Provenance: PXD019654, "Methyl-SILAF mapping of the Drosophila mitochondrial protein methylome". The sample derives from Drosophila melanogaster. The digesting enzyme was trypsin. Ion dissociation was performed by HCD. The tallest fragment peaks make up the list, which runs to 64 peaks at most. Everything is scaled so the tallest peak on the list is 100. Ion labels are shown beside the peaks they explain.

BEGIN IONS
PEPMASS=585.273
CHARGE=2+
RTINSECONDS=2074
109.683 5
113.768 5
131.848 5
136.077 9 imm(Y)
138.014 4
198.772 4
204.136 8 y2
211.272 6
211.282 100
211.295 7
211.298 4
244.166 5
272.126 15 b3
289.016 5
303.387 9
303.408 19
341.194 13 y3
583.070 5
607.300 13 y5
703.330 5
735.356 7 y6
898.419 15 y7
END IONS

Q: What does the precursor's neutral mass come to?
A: (m/z − 1.00728) × 2 = 1168.531 Da.

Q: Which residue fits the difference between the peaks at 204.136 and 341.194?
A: Measured gap 137.058 versus residue mass 137.059: a match to histidine (H).

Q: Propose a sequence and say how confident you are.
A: DGVYQHEHGK - 99%

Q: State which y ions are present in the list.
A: y2, y3, y5, y6 and y7.

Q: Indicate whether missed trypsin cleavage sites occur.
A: Count: 0.